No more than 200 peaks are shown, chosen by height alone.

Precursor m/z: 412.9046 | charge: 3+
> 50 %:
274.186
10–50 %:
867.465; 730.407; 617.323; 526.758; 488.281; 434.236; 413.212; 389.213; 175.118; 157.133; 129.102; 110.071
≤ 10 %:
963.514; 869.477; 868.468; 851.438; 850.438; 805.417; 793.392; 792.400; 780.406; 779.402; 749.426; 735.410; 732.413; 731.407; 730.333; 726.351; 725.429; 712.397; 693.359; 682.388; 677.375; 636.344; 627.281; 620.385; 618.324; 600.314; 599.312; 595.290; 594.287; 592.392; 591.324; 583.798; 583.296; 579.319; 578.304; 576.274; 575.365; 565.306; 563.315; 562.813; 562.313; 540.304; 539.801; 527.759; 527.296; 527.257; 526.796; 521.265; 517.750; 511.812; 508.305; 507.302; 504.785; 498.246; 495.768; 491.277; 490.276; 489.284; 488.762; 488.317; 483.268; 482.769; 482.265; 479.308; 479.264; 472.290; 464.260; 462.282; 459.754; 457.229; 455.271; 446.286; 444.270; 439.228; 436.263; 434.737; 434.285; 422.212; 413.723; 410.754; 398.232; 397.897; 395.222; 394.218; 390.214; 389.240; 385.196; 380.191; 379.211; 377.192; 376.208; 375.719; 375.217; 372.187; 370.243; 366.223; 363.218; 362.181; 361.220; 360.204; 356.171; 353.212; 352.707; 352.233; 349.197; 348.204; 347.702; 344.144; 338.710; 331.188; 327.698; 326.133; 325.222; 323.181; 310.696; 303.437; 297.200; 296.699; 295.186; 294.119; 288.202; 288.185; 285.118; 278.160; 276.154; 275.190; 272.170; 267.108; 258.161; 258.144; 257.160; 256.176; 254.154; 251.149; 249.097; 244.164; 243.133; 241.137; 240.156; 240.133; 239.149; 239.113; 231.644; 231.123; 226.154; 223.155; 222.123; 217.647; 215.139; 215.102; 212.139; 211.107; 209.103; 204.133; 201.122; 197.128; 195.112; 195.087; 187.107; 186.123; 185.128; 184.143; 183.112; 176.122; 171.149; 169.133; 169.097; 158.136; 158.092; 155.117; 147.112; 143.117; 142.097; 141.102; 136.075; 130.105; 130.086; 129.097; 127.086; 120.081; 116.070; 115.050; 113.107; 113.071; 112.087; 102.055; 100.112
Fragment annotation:
175.118 y(1) +R
274.186 y(2) +V
389.213 y(3) +D
195.112 y(3) 2+
488.281 y(4) +V
617.323 y(5) +E
730.407 y(6) +L
867.465 y(7) +H
434.236 y(7) 2+
526.796 y(8) 2+ +K(+57.02)
562.313 y(9) 2+ +A
185.128 b(2) +LA
370.243 b(3) +K(+57.02)
507.302 b(4) +H
254.154 b(4) 2+
620.385 b(5) +L
310.696 b(5) 2+
749.426 b(6) +E
375.217 b(6) 2+
963.514 b(8) +VD
482.265 b(8) 2+
158.092 y(1)-NH3
256.176 y(2)-H2O
257.160 y(2)-NH3
372.187 y(3)-NH3
599.312 y(5)-H2O
712.397 y(6)-H2O
850.438 y(7)-NH3
352.233 b(3)-H2O
490.276 b(4)-NH3
157.133 a(2)
479.308 a(4)
592.392 a(5)
187.107 int(VD-CO)
215.102 int(VD)
215.139 int(LE-CO)
223.155 int(HL-CO)
243.133 int(LE)
251.149 int(HL)
295.186 int(K(+57.02)H-CO)
323.181 int(K(+57.02)H)
326.133 int(EVD-H2O)
344.144 int(EVD)
362.181 int(HLE-H2O)
380.191 int(HLE)
394.218 int(AK(+57.02)H)
436.263 int(K(+57.02)HL)
457.229 int(LEVD)
565.306 int(K(+57.02)HLE)
102.055 Imm-E
110.071 Imm-H
112.087 Imm-R-NH3
158.136 a(2) iso1
176.122 y(1) iso1
258.161 y(2)-NH3 iso1
275.190 y(2) iso1
375.719 b(6) 2+ iso1
390.214 y(3) iso1
395.222 int(AK(+57.02)H) iso1
434.737 y(7) 2+ iso1
482.769 b(8) 2+ iso1
483.268 b(8) 2+ iso2
489.284 y(4) iso1
491.277 b(4)-NH3 iso1
508.305 b(4) iso1
527.296 y(8) 2+ iso1
562.813 y(9) 2+ iso1
563.315 y(9) 2+ iso2
600.314 y(5)-H2O iso1
618.324 y(5) iso1
731.407 y(6) iso1
732.413 y(6) iso2
851.438 y(7)-NH3 iso1
868.468 y(7) iso1
869.477 y(7) iso2
Best candidate: LAK(+57.02)HLEVDVR
Probability: 0.90
Share of listed intensity explained: 59%
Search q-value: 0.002
Precursor neutral mass: 1235.692 Da
Residues whose order the peaks leave open: none

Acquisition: The digestion used trypsin. Spectrometer: Q Exactive HF-X.